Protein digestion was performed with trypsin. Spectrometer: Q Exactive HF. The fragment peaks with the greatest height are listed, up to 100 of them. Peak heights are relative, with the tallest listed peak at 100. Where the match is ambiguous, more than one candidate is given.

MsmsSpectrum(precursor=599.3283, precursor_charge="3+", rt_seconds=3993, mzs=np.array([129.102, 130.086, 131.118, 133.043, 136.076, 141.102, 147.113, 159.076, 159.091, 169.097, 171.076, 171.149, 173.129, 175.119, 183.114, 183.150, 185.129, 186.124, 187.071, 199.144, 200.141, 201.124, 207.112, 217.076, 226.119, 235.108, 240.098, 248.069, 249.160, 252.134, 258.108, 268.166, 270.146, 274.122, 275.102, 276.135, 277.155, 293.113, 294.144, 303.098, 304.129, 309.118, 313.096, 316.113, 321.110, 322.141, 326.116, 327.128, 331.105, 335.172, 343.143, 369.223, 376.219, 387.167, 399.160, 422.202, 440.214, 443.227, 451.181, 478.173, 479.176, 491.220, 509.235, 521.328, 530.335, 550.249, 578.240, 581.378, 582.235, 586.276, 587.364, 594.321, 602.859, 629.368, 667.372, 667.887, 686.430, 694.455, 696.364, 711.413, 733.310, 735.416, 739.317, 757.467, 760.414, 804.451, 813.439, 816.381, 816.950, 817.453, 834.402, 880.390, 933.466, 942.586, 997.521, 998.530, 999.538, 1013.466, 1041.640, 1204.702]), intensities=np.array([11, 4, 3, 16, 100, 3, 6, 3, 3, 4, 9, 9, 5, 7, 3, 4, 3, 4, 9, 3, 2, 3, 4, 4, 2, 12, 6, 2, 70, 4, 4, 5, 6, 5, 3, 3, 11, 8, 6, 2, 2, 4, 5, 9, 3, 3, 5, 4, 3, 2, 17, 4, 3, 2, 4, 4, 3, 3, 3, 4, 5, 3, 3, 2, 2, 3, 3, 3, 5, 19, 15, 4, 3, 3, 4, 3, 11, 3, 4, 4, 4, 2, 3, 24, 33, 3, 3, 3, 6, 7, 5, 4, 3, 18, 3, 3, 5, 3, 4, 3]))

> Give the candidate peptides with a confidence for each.
YLGEEYVK(+57.02)AVGNLRK (prob. 0.90)

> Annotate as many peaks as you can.
129.102 (y1-H2O+), 130.086 (y1-NH3+), 136.076 (Y immonium), 147.113 (y1+), 159.076 (internal GE-CO), 187.071 (internal GE), 200.141 (y3-NH3++), 249.160 (a2+), 275.102 (internal EY-H2O), 277.155 (b2+), 293.113 (internal EY), 316.113 (internal GEE), 479.176 (internal GEEY), 521.328 (y9++), 530.335 (y4+), 587.364 (y5+), 602.859 (y10++), 667.372 (y11++), 686.430 (y6+), 757.467 (y7+), 760.414 (y13++), 816.950 (y14++), 817.453 (y14++ isotope), 942.586 (y8+), 1041.640 (y9+), 1204.702 (y10+)

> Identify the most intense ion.
m/z 136.076 corresponds to Y immonium, i.e. the immonium ion of tyrosine.

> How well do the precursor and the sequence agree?
The calculated m/z comes out at 599.3282, for an error of +0.1 ppm.

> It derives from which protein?
Serotransferrin (TF, P02787), residues 669 to 683.